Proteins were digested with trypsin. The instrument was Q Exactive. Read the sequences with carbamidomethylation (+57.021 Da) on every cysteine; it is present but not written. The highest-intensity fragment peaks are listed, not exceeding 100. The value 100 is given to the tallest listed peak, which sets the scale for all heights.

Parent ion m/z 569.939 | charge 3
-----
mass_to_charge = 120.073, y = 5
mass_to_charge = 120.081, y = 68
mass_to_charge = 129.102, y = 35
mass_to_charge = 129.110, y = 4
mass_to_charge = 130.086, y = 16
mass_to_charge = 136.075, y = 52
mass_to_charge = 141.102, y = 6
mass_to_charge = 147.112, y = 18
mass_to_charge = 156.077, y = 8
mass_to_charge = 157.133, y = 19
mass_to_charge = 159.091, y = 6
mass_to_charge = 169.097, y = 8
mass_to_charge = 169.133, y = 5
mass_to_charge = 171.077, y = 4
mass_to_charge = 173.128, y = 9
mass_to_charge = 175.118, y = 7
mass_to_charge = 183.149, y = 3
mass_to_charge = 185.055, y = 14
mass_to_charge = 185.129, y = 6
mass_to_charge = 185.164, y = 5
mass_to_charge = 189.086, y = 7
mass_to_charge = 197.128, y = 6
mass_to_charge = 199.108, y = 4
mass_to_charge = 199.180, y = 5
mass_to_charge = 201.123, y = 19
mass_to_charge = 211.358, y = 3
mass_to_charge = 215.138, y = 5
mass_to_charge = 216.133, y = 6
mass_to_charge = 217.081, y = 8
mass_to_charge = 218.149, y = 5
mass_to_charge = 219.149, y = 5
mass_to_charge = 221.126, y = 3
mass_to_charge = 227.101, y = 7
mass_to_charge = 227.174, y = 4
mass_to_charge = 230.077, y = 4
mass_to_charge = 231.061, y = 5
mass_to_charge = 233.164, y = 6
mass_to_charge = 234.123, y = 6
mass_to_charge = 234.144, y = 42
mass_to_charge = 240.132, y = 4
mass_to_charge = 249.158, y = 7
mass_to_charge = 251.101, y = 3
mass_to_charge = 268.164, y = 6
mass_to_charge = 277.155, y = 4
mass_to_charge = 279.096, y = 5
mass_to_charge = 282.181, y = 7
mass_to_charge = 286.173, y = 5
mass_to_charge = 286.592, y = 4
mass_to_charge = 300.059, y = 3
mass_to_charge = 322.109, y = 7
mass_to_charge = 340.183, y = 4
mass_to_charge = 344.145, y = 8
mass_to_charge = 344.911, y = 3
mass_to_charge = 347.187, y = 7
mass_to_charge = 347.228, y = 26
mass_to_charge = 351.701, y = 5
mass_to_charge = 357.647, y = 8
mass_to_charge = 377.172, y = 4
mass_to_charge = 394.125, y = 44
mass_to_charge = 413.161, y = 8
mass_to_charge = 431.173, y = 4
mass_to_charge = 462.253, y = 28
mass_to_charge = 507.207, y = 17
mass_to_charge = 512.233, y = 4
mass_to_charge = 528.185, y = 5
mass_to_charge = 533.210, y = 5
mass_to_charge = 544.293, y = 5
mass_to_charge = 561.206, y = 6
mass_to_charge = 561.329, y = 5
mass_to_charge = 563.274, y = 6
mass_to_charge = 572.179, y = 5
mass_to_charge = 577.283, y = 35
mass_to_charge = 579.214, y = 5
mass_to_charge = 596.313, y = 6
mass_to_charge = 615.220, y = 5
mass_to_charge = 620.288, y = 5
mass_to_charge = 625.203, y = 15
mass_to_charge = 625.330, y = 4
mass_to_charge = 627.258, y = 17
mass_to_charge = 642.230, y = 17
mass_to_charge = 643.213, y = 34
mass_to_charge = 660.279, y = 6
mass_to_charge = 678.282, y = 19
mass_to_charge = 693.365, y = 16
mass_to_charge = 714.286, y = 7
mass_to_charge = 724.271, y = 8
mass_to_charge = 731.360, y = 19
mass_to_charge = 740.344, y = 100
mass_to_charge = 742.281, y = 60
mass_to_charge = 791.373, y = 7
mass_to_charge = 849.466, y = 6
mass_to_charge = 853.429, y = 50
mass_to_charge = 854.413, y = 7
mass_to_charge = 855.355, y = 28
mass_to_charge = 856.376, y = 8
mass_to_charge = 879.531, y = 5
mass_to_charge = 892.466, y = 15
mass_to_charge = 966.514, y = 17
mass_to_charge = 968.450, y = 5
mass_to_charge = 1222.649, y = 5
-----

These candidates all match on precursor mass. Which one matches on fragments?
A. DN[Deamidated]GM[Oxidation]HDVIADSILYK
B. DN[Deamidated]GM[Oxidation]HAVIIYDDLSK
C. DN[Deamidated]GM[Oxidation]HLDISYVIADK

B, peptide DN[Deamidated]GM[Oxidation]HAVIIYDDLSK. Matches among the b and y ions: 4 for A, 15 for B and 4 for C.

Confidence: 85%
Peak assignments: {"147.112": "y1", "234.144": "y2", "347.228": "y3", "462.253": "y4", "577.283": "y5", "740.344": "y6", "853.429": "y7", "966.514": "y8", "231.061": "b2", "572.179": "b5", "286.592": "b5++", "643.213": "b6", "322.109": "b6++", "742.281": "b7", "968.450": "b9", "129.102": "y1-H2O", "130.086": "y1-NH3", "216.133": "y2-H2O", "579.214": "b6-CH4SO", "625.203": "b6-H2O", "678.282": "b7-CH4SO", "724.271": "b7-H2O", "615.220": "a6", "714.286": "a7", "173.128": "internal LS-CO", "199.180": "internal II-CO", "201.123": "internal LS", "227.174": "internal II", "249.158": "internal IY-CO", "251.101": "internal YD-CO", "277.155": "internal IY", "279.096": "internal YD", "344.145": "internal DDL", "394.125": "internal YDD", "413.161": "internal GM[Oxidation]HA", "431.173": "internal DDLS", "507.207": "internal IYDD", "136.075": "immonium Y"}